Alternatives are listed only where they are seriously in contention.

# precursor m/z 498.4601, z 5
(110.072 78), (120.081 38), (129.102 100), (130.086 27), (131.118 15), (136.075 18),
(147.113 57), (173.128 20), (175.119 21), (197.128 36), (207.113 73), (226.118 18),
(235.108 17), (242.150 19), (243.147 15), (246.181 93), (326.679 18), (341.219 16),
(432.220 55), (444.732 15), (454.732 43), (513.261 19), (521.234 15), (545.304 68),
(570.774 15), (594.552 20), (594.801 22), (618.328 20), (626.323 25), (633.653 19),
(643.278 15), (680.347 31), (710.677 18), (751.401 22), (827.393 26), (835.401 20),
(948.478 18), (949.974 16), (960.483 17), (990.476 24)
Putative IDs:
* ISFNKPESHGGVPIHHYQVDVK (very likely)
Mass error: -0.7 ppm
Intensity explained: 44%
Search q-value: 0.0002
Order not fixed by the main ion series: I1-K5, P6-V12, P13-I14, Y17-D20
Fragment assignments:
(110.072 78) <immonium H>, (120.081 38) <immonium F>, (129.102 100) <y1-H2O>, (130.086 27) <y1-NH3>, (131.118 15) <?>, (136.075 18) <immonium Y>,
(147.113 57) <y1>, (173.128 20) <a2>, (175.119 21) <?>, (197.128 36) <?>, (207.113 73) <?>, (226.118 18) <?>,
(235.108 17) <?>, (242.150 19) <?>, (243.147 15) <?>, (246.181 93) <y2>, (326.679 18) <?>, (341.219 16) <?>,
(432.220 55) <?>, (444.732 15) <y7++>, (454.732 43) <?>, (513.261 19) <y8++>, (521.234 15) <?>, (545.304 68) <?>,
(570.774 15) <?>, (594.552 20) <?>, (594.801 22) <?>, (618.328 20) <y10++>, (626.323 25) <?>, (633.653 19) <y17+++>,
(643.278 15) <?>, (680.347 31) <?>, (710.677 18) <?>, (751.401 22) <y6>, (827.393 26) <?>, (835.401 20) <?>,
(948.478 18) <?>, (949.974 16) <y17++>, (960.483 17) <?>, (990.476 24) <?>

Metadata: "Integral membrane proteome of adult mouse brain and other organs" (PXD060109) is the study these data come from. The sample material stems from Mus musculus. Protease used: trypsin.